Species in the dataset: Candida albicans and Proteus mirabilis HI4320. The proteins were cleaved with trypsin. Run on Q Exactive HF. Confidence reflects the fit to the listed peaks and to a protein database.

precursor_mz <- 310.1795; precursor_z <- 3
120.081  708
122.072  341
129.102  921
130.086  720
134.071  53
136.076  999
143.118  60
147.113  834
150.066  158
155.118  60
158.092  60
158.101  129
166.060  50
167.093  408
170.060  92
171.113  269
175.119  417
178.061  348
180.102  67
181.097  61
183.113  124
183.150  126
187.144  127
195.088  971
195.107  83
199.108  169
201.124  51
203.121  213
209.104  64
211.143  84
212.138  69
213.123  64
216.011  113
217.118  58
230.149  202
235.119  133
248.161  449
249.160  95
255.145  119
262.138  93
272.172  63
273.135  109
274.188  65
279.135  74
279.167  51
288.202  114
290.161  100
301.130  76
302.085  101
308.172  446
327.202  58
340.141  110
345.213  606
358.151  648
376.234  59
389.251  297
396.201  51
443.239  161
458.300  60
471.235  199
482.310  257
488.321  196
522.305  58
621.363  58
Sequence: LGHYLPTK, 99%
Modifications: none | Molecular formula: C44H69N11O11 | Mass error: -1.2 ppm | Explained intensity: 48% | Cleavages seen: 6 of 7 | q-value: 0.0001 | Protein: Transcriptional regulator (PMI1540, B4EXX3) | Protein's organism: Proteus mirabilis | Observed mass: 927.517 Da | Stretches of unproven order: L1-G2
Fragment annotation:
120.081  708 = ?
122.072  341 = ?
129.102  921 = y(1)-18
130.086  720 = y(1)-17
134.071  53 = ?
136.076  999 = imm Y
143.118  60 = a(2)
147.113  834 = y(1)
150.066  158 = ?
155.118  60 = ?
158.092  60 = ?
158.101  129 = ?
166.060  50 = ?
167.093  408 = ?
170.060  92 = ?
171.113  269 = b(2)
175.119  417 = ?
178.061  348 = ?
180.102  67 = ?
181.097  61 = ?
183.113  124 = ?
183.150  126 = ?
187.144  127 = ?
195.088  971 = ?
195.107  83 = ?
199.108  169 = ?
201.124  51 = ?
203.121  213 = ?
209.104  64 = ?
211.143  84 = ?
212.138  69 = ?
213.123  64 = ?
216.011  113 = ?
217.118  58 = ?
230.149  202 = y(2)-18
235.119  133 = ?
248.161  449 = y(2)
249.160  95 = ?
255.145  119 = ?
262.138  93 = ?
272.172  63 = ?
273.135  109 = ?
274.188  65 = ?
279.135  74 = ?
279.167  51 = ?
288.202  114 = ?
290.161  100 = b(3)-18
301.130  76 = ?
302.085  101 = ?
308.172  446 = b(3)
327.202  58 = y(3)-18
340.141  110 = ?
345.213  606 = y(3)
358.151  648 = internal-GHY
376.234  59 = ?
389.251  297 = ?
396.201  51 = ?
443.239  161 = a(4)
458.300  60 = y(4)
471.235  199 = b(4)
482.310  257 = ?
488.321  196 = ?
522.305  58 = ?
621.363  58 = y(5)